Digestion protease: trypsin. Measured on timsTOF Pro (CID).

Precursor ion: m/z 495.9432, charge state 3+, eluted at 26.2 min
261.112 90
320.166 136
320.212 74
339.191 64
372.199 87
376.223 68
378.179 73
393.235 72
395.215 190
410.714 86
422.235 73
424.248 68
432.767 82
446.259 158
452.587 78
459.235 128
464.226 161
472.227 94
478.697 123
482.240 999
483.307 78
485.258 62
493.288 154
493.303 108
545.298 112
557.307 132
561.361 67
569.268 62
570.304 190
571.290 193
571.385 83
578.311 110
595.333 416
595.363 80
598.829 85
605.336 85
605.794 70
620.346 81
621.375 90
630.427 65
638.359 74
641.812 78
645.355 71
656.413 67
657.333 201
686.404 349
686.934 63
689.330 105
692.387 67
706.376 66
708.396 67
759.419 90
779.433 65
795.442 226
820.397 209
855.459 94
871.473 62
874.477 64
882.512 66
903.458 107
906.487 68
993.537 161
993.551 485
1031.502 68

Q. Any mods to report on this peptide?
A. None to report.

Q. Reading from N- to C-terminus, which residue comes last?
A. R (arginine).

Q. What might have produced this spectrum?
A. NKIHPTSIISGYR (99%)

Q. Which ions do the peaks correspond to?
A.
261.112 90 n/a
320.166 136 n/a
320.212 74 n/a
339.191 64 n/a
372.199 87 n/a
376.223 68 n/a
378.179 73 y3-NH3
393.235 72 n/a
395.215 190 n/a
410.714 86 n/a
422.235 73 n/a
424.248 68 n/a
432.767 82 n/a
446.259 158 b8(2+)
452.587 78 n/a
459.235 128 n/a
464.226 161 y4-H2O
472.227 94 n/a
478.697 123 n/a
482.240 999 y4
483.307 78 n/a
485.258 62 n/a
493.288 154 b4
493.303 108 n/a
545.298 112 n/a
557.307 132 n/a
561.361 67 n/a
569.268 62 n/a
570.304 190 n/a
571.290 193 n/a
571.385 83 n/a
578.311 110 n/a
595.333 416 y5
595.363 80 n/a
598.829 85 n/a
605.336 85 n/a
605.794 70 n/a
620.346 81 n/a
621.375 90 n/a
630.427 65 n/a
638.359 74 n/a
641.812 78 n/a
645.355 71 n/a
656.413 67 n/a
657.333 201 n/a
686.404 349 y12(2+)
686.934 63 n/a
689.330 105 n/a
692.387 67 n/a
706.376 66 n/a
708.396 67 y6
759.419 90 n/a
779.433 65 n/a
795.442 226 y7
820.397 209 n/a
855.459 94 n/a
871.473 62 n/a
874.477 64 b8-NH3
882.512 66 n/a
903.458 107 n/a
906.487 68 n/a
993.537 161 y9
993.551 485 n/a
1031.502 68 n/a

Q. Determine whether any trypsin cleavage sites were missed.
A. Count: 1. Location: after K2.

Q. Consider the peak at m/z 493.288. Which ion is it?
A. The ion observed at m/z 493.288 is b4. It represents the first 4 residues (NKIH), charge 1+.